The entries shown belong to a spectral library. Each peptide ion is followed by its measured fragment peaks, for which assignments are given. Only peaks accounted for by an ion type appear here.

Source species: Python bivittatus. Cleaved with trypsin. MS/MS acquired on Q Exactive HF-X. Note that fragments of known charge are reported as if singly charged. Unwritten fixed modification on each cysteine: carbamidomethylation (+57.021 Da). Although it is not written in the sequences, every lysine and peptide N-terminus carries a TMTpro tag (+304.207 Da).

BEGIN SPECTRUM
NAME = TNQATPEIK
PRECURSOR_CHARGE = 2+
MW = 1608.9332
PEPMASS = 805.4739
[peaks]
- 227.102 : 20 int PE
- 243.108 : 14 int NQ
- 305.214 : 98 intact tag
- 378.267 : 22 a1
- 406.262 : 133 b1
- 415.193 : 11 int NQAT
- 451.320 : 303 y1
- 492.310 : 13 a2
- 520.305 : 80 b2
- 564.404 : 139 y2
- 620.369 : 48 a3
- 648.364 : 170 b3
- 691.405 : 49 a4
- 693.447 : 20 y3
- 719.401 : 244 b4
- 772.489 : 14 y4-H2O
- 790.499 : 648 y4
- 792.454 : 48 a5
- 796.468 : 43 p-H2O^2
- 802.439 : 34 b5-H2O
- 803.423 : 21 b5-NH3
- 820.448 : 397 b5
- 891.547 : 137 y5
- 962.583 : 70 y6
- 1018.548 : 11 a7
- 1046.544 : 104 b7
- 1073.617 : 16 y7-NH3
- 1090.642 : 18 y7
- 1131.632 : 14 a8
- 1159.627 : 81 b8
- 1204.685 : 35 y8
- 1609.940 : 1000 p
END SPECTRUM
How sure: confident

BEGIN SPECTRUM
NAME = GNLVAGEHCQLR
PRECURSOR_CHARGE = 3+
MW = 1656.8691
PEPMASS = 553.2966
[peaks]
- 110.072 : 324 H immonium
- 158.092 : 32 y1-NH3
- 175.119 : 164 y1
- 288.203 : 49 y2
- 289.096 : 36 int CQ
- 298.097 : 36 int HC
- 305.214 : 41 intact tag
- 324.130 : 26 int GEH
- 362.236 : 66 b1
- 395.168 : 27 int AGEH
- 416.261 : 70 y3
- 448.284 : 74 a2
- 476.279 : 1000 b2
- 539.242 : 23 int HCQL
- 555.198 : 33 int EHCQ
- 559.266 : 39 y4-NH3
- 561.368 : 294 a3
- 576.292 : 306 y4
- 589.363 : 960 b3
- 660.436 : 39 a4
- 688.431 : 195 b4
- 696.323 : 34 y5-NH3
- 713.351 : 497 y5
- 759.468 : 48 b5
- 816.490 : 50 b6
- 824.381 : 54 y6-H2O
- 842.393 : 73 y6
- 882.390 : 32 y7-NH3
- 899.415 : 494 y7
- 945.531 : 48 b7
- 952.441 : 21 y8-H2O
- 953.427 : 67 y8-NH3
- 970.452 : 914 y8
- 1069.521 : 161 y9
- 1182.606 : 27 y10
- 1657.875 : 47 p
END SPECTRUM
How sure: confident

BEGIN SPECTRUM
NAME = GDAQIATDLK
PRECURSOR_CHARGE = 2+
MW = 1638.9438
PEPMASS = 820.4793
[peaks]
- 305.214 : 250 intact tag
- 362.236 : 153 b1
- 451.320 : 649 y1
- 477.263 : 731 b2
- 520.306 : 48 a3
- 548.300 : 277 b3
- 564.404 : 1000 y2
- 648.364 : 148 a4
- 676.359 : 988 b4
- 679.431 : 305 y3
- 761.448 : 163 a5
- 780.479 : 469 y4
- 789.443 : 707 b5
- 833.498 : 52 y5-H2O
- 851.516 : 321 y5
- 860.480 : 219 b6
- 933.528 : 54 a7
- 961.527 : 77 b7
- 964.601 : 103 y6
- 1075.635 : 58 y7-NH3
END SPECTRUM
How sure: confident